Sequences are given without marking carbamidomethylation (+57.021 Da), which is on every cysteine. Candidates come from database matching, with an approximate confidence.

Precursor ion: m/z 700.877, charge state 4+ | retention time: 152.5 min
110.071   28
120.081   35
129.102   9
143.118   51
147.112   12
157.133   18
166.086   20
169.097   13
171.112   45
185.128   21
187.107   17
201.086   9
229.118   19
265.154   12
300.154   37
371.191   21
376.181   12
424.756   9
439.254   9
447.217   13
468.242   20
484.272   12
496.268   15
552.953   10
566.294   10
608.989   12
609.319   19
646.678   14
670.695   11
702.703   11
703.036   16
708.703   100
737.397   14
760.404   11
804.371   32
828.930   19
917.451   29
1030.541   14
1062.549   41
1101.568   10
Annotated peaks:
708.703 → b20^3+
1062.549 → b20^2+
300.154 → internal IAD
120.081 → imm. F
110.071 → imm. H
371.191 → internal AIAD
185.128 → internal LA
166.086 → y1
468.242 → internal PAIAD
828.930 → b15^2+
609.319 → b17^3+ M+1
229.118 → internal EV
157.133 → internal LA-CO
496.268 → b9^2+
646.678 → b18^3+
1030.541 → b10-H2O
169.097 → internal PA
608.989 → b17^3+
265.154 → y2
760.404 → b14^2+
552.953 → b15^3+
566.294 → b11-H2O^2+
Peptide call: LREVLAGHDGTWIAHPAIADIALDVF
Chance of being right: 0.90
Also possible: none
Modifications: none | Bonds covered: 8 of 25 | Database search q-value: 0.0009 | Protein match: Malate synthase (DASC09_033180, A0AAV5QMI8) | Residues: 363-388 | Stretches of unproven order: L1-D9, G10-A14, P16-A17, A19-D20, I21-D24

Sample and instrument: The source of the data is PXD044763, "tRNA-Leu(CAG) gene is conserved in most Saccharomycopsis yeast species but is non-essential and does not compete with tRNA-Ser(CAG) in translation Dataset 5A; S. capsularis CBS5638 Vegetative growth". The sample under study is from Saccharomycopsis capsularis. Proteins were subjected to digestion with trypsin. Acquisition: HCD on Q Exactive.